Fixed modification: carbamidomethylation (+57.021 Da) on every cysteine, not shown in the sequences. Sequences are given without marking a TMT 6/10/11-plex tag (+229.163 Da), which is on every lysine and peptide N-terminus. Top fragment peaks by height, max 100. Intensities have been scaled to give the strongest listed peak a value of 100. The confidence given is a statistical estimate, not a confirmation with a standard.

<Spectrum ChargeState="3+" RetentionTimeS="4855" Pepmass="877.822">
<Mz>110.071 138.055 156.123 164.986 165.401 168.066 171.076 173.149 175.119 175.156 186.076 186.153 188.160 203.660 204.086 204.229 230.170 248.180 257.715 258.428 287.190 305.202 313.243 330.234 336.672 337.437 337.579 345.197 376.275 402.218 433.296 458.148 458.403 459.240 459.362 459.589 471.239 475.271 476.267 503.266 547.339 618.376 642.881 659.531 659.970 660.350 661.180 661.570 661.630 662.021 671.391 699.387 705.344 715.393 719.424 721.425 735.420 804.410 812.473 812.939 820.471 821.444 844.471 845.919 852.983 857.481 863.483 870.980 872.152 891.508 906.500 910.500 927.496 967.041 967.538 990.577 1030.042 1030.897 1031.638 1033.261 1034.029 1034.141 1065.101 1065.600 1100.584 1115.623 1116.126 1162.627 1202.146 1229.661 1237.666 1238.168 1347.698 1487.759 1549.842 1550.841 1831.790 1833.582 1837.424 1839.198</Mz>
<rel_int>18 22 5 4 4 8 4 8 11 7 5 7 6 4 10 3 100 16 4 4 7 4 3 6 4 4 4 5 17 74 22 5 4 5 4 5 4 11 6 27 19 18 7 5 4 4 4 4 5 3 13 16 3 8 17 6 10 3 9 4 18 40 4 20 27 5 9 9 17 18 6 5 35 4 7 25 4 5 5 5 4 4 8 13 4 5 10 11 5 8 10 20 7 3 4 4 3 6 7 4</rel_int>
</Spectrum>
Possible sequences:
* GDTPVLDKGQGDVATTANGK | 99%
Monoisotopic mass: 2630.4484 Da
Intensity explained: 61%
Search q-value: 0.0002
Precursor neutral mass: 2630.444 Da
Residues whose order the peaks leave open: P4-V5, G11-D12
Labelled peaks:
ion	m/z
cleaved tag	230.170
b2+	402.218
b12++	821.444
b7+	927.496
y13++	852.983
b3+	503.266
y8+	990.577
y2+	433.296
y3+	547.339
y7+	891.508
y6+	820.471
y4+	618.376
y1+	376.275
parent-NH3+++	872.152
y5+	719.424
b5+	699.387
b9++	671.391
y17++ isotope	1065.600
y10+	1162.627
a3+	475.271
b10++	735.420
y18++ isotope	1116.126
b6+	812.473
b13++	870.980
y17++	1065.101
y15++ isotope	967.538
b8++	642.881
y12+	1347.698
b1+	287.190
b14++	906.500
y14++	910.500
y18++	1115.623
y15++	967.041
y13-NH3++	844.471
b12-NH3++	812.939

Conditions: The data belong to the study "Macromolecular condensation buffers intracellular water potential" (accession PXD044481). The sample comes from Mus musculus. Enzyme used for proteolysis: trypsin. Instrument: Q Exactive; fragmentation: HCD.